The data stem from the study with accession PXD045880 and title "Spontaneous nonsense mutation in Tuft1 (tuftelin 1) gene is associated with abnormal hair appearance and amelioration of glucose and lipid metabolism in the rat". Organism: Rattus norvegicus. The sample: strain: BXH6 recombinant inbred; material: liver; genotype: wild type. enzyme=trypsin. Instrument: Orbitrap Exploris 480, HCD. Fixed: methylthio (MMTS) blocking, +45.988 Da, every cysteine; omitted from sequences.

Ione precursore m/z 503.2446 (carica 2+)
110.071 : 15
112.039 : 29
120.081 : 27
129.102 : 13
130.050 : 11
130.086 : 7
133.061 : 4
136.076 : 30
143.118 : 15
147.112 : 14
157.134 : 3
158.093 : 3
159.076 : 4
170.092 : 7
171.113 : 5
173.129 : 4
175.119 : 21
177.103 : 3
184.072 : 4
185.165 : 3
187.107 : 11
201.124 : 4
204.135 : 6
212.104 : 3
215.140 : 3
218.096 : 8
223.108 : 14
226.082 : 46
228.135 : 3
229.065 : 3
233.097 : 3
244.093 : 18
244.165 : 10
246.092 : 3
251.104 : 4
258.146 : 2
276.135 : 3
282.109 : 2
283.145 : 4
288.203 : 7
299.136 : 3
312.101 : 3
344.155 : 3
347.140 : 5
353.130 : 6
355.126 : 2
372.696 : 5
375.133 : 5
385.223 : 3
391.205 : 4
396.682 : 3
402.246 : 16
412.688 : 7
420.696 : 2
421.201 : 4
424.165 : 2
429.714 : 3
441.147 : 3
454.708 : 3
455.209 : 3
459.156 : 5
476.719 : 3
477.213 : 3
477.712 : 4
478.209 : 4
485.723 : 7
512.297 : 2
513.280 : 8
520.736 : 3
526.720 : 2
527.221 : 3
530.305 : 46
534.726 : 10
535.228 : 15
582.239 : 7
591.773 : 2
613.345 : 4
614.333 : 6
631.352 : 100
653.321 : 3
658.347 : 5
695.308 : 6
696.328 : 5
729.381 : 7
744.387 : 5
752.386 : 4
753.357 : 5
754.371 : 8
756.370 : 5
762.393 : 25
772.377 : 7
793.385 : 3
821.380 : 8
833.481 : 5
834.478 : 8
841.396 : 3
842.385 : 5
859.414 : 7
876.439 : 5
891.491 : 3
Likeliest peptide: [+42.0106]-SNMTQNLR (confident)
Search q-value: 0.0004
Annotation:
- y5, 631.35
- b2-H2O, 226.08
- y4, 530.31
- y6, 762.39
- y1, 175.12
- b2, 244.09
- y3, 402.25
- b1, 130.05
- internal-NM-CO, 218.10
- y4-NH3, 513.28
- y2, 288.20
- y7-NH3, 859.41
- b4-NH3, 459.16
- a3, 347.14
- y6-H2O(2+), 372.70
- y6-H2O, 744.39
- y7, 876.44
- b3, 375.13
- y5-H2O, 613.35
- y1-NH3, 158.09
- internal-NM, 246.09
- y3-NH3, 385.22
- internal-MT, 233.10
- y7-H2O(2+), 429.71
- internal-NL, 228.14
- internal-TQN, 344.16
- y4-H2O, 512.30